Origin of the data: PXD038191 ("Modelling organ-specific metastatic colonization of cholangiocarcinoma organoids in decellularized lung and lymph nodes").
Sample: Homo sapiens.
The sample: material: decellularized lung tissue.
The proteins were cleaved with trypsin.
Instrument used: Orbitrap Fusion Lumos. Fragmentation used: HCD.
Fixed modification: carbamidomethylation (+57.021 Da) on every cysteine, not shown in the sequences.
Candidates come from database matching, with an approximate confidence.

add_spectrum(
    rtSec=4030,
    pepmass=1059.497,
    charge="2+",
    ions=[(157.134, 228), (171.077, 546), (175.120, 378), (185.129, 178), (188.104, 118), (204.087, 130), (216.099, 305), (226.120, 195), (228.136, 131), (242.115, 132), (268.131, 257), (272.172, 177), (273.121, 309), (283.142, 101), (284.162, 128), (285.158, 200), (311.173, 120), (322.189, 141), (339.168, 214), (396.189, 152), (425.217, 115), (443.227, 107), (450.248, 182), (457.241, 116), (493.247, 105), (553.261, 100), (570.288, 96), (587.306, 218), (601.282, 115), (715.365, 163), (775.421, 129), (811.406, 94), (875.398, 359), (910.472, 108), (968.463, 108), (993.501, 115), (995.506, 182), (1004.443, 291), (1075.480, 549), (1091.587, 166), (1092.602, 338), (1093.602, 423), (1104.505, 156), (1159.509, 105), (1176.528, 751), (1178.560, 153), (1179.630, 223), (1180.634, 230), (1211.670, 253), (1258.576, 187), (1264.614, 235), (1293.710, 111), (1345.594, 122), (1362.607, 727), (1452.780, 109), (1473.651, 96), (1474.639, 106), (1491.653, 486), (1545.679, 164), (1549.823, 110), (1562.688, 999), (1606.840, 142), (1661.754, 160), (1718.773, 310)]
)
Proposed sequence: AISQGVAEWTAECQHQFR (confidence 0.99)
Modifications: only the fixed ones
Share of listed intensity explained: 53%
Cleavages seen: 15 of 17
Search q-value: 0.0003
Source protein: Protein Wnt-2 (WNT2, P09544)
Organism: Homo sapiens
Observed mass: 2116.979 Da
Stretches of unproven order: A1-I2, S3-Q4
Peak assignments: 157.13 [a2] | 175.12 [y1] | 185.13 [b2] | 188.10 [int(SQ-CO)] | 216.10 [int(SQ)] | 228.14 [int(GVA)] | 273.12 [int(SQG)] | 285.16 [int(QGV)] | 322.19 [y2] | 450.25 [y3] | 457.24 [b5] | 587.31 [y4] | 715.37 [y5] | 875.40 [y6] | 1004.44 [y7] | 1075.48 [y8] | 1159.51 [y9-NH3] | 1176.53 [y9] | 1362.61 [y10] | 1473.65 [y11-H2O] | 1491.65 [y11] | 1562.69 [y12] | 1661.75 [y13] | 1718.77 [y14]